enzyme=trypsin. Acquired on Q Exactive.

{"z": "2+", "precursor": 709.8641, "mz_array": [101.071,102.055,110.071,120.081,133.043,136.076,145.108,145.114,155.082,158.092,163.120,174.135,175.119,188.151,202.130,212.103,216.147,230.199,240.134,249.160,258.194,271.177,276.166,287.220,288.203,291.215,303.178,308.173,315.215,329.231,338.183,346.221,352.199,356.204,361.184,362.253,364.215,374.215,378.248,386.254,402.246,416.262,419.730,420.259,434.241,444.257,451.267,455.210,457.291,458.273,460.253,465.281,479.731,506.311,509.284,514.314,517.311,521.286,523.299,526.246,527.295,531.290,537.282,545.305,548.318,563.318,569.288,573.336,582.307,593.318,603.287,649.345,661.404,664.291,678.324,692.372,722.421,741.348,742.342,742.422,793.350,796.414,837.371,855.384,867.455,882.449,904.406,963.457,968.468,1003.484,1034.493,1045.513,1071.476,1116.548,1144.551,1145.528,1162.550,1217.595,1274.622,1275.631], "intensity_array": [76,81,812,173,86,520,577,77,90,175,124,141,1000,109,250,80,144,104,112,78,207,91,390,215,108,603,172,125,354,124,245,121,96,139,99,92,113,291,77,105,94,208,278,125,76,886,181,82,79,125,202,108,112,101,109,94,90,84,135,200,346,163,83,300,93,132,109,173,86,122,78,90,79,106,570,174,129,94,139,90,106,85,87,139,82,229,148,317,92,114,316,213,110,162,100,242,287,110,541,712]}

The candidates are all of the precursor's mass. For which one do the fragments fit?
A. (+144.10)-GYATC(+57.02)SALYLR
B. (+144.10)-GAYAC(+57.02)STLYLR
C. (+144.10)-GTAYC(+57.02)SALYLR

(+144.10)-GTAYC(+57.02)SALYLR, choice C.

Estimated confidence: very high
Peaks accounted for: 175.12 [y_1], 145.11 [cleaved tag], 136.08 [immonium Y], 374.22 [b_3], 202.13 [b_1], 882.45 [y_7], 1045.51 [y_8], 451.27 [y_3], 158.09 [y_1-17], 303.18 [b_2], 1116.55 [y_9], 174.14 [a_1], 855.38 [b_7], 356.20 [b_3-18], 722.42 [y_6], 346.22 [a_3], 1217.60 [y_10], 509.28 [a_4], 288.20 [y_2], 968.47 [b_8], 271.18 [y_2-17], 837.37 [b_7-18], 133.04 [immonium C(cam)], 537.28 [b_4], 434.24 [y_3-17]